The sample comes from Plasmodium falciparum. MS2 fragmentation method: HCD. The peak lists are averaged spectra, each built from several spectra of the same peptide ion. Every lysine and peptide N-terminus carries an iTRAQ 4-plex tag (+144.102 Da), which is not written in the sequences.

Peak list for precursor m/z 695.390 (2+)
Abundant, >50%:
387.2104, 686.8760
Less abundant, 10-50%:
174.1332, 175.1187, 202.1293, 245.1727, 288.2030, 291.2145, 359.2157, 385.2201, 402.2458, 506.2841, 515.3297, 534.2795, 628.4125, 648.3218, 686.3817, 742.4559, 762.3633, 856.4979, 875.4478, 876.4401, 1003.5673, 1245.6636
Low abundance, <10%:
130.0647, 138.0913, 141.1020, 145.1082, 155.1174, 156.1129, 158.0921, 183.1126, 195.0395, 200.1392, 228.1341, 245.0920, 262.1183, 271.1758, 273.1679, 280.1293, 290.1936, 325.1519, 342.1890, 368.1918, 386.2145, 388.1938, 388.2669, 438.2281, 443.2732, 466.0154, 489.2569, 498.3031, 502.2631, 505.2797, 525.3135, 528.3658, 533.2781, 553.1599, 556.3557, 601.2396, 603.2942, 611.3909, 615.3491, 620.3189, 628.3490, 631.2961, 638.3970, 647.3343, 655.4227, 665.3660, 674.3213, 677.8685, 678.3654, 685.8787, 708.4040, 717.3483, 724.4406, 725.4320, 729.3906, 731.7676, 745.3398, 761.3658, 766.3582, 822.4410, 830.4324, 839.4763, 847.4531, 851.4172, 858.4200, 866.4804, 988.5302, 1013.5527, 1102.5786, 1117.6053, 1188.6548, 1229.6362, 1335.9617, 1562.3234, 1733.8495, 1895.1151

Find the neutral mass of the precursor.
1388.765 Da, found by subtracting 1.00728 from the m/z and multiplying the difference by 2.

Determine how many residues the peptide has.
It has 11 residues.

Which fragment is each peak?
ion	m/z
y1 +R	175.1187
y2 +L	288.2030
y3 +N	402.2458
y4 +L	515.3297
y5 +L	628.4125
y6 +N	742.4559
y7 +N	856.4979
y8 +F	1003.5673
y9 +N	1117.6053
y10 +A	1188.6548
b1 +G	202.1293
b2 +A	273.1679
b3 +N	387.2104
b4 +F	534.2795
b5 +N	648.3218
b6 +N	762.3633
b7 +L	875.4478
b8 +L	988.5302
b9 +N	1102.5786
y1-NH3	158.0921
y2-NH3	271.1758
y3-NH3	385.2201
y4-NH3	498.3031
y5-NH3	611.3909
y6-NH3	725.4320
y7-NH3	839.4763
b5-NH3	631.2961
b6-NH3	745.3398
b7-NH3	858.4200
a1	174.1332
a2	245.1727
a3	359.2157
a4	506.2841
a5	620.3189
a7	847.4531
p-H2O++	686.3817
p-NH3++	686.8760
internal-NL-CO	200.1392
internal-NL	228.1341
internal-NF	262.1183
whole tag	145.1082
b7 13C	876.4401

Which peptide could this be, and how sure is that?
GANFNNLLNLR [very strong]

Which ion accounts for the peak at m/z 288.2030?
That's y2 at m/z 288.2030, in other words the last 2 residues (LR), charge 1+.

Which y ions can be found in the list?
y1, y2, y3, y4, y5, y6, y7, y8, y9 and y10.

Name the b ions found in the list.
b1, b2, b3, b4, b5, b6, b7, b8 and b9.